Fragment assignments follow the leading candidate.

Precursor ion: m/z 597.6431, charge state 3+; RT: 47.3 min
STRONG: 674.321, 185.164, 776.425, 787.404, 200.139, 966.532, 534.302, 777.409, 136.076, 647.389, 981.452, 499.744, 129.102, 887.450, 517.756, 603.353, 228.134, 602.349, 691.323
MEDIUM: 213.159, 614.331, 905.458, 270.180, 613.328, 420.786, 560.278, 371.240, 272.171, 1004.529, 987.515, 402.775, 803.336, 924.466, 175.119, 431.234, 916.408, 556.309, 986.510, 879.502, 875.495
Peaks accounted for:
mz,ion
175.119,y1 +R
272.171,y2 +P
371.240,y3 +V
534.302,y4 +Y
647.389,y5 +L
776.425,y6 +E
875.495,y7 +V
803.336,b7
916.408,b8 +L
136.076,imm Y
First choice: MENDKGQLVELYVPR
How sure: almost certain, 99%
Molecular formula: C78H127N21O25S | Theoretical neutral mass: 1789.9033 Da | Mass error: +2.3 ppm | Share of listed intensity explained: 25% | Backbone bonds with an ion: 8 of 14 | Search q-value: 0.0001 | Observed mass: 1789.907 Da | Stretches of unproven order: M1-Q7

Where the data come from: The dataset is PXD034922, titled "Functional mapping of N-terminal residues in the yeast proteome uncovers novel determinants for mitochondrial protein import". The sample is from Saccharomyces cerevisiae. Recorded for this sample: strain: BY4741; material: cells; genotype: NAT3-protein A tagged; treatment: bait Nat3p (NatB); extract: IgG affinity purification of translating ribosomes (sel-TRAP). Proteolytic enzyme: trypsin. Instrument = Q Exactive; fragmentation = HCD.